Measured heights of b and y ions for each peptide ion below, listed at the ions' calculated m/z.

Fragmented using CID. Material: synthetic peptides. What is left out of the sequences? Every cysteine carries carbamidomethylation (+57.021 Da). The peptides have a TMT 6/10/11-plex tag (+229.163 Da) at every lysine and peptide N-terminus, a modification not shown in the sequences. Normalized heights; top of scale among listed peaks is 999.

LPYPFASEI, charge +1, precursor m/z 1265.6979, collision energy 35
(923.451, 999) (y8+)
(663.335, 659) (y6+)
(1134.603, 460) (b8+)
(603.370, 400) (b3+)
(918.529, 330) (b6+)
(847.492, 270) (b5+)
(1005.561, 200) (b7+)
(826.398, 40) (y7+)
(440.307, 20) (b2+)
(700.423, 10) (b4+)

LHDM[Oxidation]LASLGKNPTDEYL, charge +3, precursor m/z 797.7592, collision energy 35
(827.971, 999) (b11++)
(770.950, 549) (b10++)
(1049.056, 260) (b15++)
(737.335, 250) (y6+)
(984.535, 210) (b14++)
(428.233, 180) (b5++)
(926.497, 170) (b6+)
(463.752, 140) (b6++)
(371.691, 130) (b4++)
(1265.657, 130) (y9+)
(689.874, 120) (y10++)
(851.378, 120) (y7+)
(595.340, 100) (b3+)
(507.268, 90) (b7++)
(733.390, 90) (y11++)
(592.321, 70) (b9++)
(742.376, 50) (b4+)
(855.460, 50) (b5+)
(298.174, 40) (b3++)
(640.282, 40) (y5+)
(768.909, 40) (y12++)
(1013.529, 40) (b7+)
(1465.774, 40) (y11+)
(295.165, 30) (y2+)
(343.254, 30) (b1+)
(480.313, 30) (b2+)
(563.810, 30) (b8++)
(876.498, 30) (b12++)
(1126.613, 30) (b8+)
(1208.636, 30) (y8+)
(539.235, 20) (y4+)
(633.332, 20) (y9++)
(825.451, 20) (y13++)
(956.482, 20) (y15++)
(1025.012, 20) (y16++)
(1130.588, 20) (b16++)
(1378.742, 20) (y10+)
(604.822, 10) (y8++)
(898.969, 10) (y14++)
(1183.634, 10) (b9+)

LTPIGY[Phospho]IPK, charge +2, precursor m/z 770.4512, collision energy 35
(1096.600, 999) (y7+)
(473.328, 639) (y2+)
(444.302, 619) (b2+)
(886.464, 370) (y5+)
(1067.574, 340) (b7+)
(343.254, 320) (b1+)
(654.439, 290) (b4+)
(1197.648, 250) (y8+)
(954.490, 110) (b6+)
(999.548, 100) (y6+)
(376.276, 90) (y1+)
(586.413, 80) (y3+)
(711.460, 80) (b5+)
(829.442, 70) (y4+)
(599.328, 50) (y8++)
(443.735, 30) (y5++)
(548.804, 30) (y7++)
(1164.627, 20) (b8+)

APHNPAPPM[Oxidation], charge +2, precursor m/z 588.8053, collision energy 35
(817.452, 999) (b6+)
(360.159, 799) (y3+)
(649.362, 130) (b4+)
(409.230, 100) (b6++)
(263.106, 80) (y2+)
(528.249, 80) (y5+)
(457.756, 60) (b7++)
(535.319, 50) (b3+)
(325.185, 30) (b4++)
(506.282, 30) (b8++)
(642.292, 30) (y6+)
(914.505, 20) (b7+)
(301.207, 10) (b1+)
(876.403, 10) (y8+)